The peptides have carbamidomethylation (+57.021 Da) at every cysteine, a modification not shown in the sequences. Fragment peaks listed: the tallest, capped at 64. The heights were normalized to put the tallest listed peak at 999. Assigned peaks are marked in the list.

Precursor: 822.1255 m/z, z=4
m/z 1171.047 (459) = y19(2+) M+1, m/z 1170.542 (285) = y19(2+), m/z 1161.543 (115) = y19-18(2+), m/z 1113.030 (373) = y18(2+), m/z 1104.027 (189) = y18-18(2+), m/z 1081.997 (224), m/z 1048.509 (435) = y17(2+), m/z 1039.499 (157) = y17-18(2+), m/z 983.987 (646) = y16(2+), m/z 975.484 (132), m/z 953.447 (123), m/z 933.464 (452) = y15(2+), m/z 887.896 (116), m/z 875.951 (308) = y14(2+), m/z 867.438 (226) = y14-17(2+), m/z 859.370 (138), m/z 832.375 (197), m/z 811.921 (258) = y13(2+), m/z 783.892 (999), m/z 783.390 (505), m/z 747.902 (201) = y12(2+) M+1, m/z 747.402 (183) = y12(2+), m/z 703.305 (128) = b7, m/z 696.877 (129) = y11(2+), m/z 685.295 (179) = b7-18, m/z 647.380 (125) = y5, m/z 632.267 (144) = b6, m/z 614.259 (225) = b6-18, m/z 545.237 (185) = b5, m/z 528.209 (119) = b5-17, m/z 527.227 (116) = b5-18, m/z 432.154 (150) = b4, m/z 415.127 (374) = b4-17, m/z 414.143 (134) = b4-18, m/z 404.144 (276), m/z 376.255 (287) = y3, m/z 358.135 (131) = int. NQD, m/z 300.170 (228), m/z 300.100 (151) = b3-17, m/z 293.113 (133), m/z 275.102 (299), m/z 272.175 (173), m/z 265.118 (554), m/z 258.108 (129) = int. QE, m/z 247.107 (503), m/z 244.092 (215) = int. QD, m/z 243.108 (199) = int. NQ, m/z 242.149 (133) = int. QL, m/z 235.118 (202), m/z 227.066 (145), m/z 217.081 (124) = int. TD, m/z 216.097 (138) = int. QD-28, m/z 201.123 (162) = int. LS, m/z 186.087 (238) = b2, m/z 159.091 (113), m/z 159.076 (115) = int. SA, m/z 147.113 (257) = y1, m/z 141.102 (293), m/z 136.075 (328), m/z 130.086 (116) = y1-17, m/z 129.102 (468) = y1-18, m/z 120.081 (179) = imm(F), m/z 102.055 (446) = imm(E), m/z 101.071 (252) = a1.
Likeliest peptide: QGMDLSANQDEETDQETFQLEIDRDTKK picked at isotope +1 (favoured, 70%) or QGMDLSAN(deam)QDEETDQETFQLEIDRDTKK (outside chance, 10%) or QGMDLSANQ(deam)DEETDQETFQLEIDRDTKK (outside chance, 10%)
Measured neutral mass: 3284.473 Da (M+1 peak)

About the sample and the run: The sample derives from Homo sapiens. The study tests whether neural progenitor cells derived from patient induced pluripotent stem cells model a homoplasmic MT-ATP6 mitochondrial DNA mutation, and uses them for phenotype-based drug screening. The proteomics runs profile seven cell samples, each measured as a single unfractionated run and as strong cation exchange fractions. The sample: method: strong cation exchange fractionation; extract: strong cation exchange peptide fraction; fraction: SCX fraction 4. For digestion, trypsin was used. Fragmentation | HCD.